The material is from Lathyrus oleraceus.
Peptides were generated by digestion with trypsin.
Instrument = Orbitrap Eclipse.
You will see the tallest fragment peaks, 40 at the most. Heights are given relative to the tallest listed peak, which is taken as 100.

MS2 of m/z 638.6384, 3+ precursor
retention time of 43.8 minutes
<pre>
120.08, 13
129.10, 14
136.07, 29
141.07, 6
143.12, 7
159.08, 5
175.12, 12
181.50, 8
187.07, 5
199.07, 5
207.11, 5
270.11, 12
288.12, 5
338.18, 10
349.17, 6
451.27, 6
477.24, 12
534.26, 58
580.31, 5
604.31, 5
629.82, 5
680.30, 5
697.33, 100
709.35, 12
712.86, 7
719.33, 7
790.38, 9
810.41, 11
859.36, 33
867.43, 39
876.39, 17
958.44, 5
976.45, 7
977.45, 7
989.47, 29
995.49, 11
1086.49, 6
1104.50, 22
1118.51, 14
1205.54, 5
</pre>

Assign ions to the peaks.
175.12 → y(1)
477.24 → y(4)
534.26 → y(5)
697.33 → y(6)
349.17 → y(6)^2
810.41 → y(7)
867.43 → y(8)
995.49 → y(10)
604.31 → b(6)
719.33 → b(7)
790.38 → b(8)
976.45 → b(10)
1104.50 → b(12)
680.30 → y(6)-17
958.44 → b(10)-18
1086.49 → b(12)-18
159.08 → int. DA-28
187.07 → int. DA
120.08 → F immonium
136.07 → Y immonium
977.45 → b(10) M+1

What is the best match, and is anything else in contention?
FGKN[Deamidated]GVDAEGAGIYGSQSR 90%